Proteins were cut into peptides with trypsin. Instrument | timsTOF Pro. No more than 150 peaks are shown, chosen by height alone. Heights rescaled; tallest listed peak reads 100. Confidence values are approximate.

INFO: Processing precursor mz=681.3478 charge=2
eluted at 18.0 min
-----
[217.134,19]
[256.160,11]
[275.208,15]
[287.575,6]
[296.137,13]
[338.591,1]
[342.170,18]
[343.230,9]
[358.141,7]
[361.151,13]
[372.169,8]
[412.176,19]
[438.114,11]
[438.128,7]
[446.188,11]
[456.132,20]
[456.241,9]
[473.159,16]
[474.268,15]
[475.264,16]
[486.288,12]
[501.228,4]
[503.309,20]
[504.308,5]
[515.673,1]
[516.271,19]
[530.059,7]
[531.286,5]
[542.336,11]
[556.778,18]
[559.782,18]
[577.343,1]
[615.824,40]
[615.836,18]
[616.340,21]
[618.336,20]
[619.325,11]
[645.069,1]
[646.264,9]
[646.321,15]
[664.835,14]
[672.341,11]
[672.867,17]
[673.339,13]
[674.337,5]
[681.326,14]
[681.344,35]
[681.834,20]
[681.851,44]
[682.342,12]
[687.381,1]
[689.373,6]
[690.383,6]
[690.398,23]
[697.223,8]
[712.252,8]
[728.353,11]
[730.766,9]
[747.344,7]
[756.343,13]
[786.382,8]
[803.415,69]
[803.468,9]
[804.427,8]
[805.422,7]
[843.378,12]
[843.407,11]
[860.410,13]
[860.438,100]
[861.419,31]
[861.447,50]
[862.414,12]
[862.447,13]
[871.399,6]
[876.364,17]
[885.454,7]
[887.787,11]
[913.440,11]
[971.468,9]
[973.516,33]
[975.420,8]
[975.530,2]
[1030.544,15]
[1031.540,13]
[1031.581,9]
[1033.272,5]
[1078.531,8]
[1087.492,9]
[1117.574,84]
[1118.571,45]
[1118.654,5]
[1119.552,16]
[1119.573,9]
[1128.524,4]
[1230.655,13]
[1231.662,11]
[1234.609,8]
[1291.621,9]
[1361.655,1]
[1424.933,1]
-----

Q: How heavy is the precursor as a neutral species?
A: It comes to 1360.681 Da, via (m/z − 1.00728) × 2.

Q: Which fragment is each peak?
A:
275.208: y2
503.309: y4
618.336: y5
689.373: y6
803.415: y7
860.438: y8
973.516: y9
1030.544: y10
1117.574: y11
1230.655: y12
615.836: y12++
673.339: b7
1087.492: b11
486.288: y4-NH3
786.382: y7-NH3
843.407: y8-NH3
217.134: a2
672.341: parent-H2O++
504.308: y4 M+1
616.340: y12++ M+1
674.337: b7 M+1
861.447: y8 M+1
862.447: y8 M+2
1031.540: y10 M+1
1118.571: y11 M+1
1119.573: y11 M+2
1231.662: y12 M+1

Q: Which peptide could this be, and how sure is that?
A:
- MLSGIGNADDLKK, probability 0.99

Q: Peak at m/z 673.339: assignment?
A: Identity of m/z 673.339: b7 - the first 7 residues (MLSGIGN), charge 1+.

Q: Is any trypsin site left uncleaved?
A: Cleavage did not occur after K12; the total is 1.

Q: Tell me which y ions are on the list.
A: y2, y4, y5, y6, y7, y8, y9, y10, y11 and y12.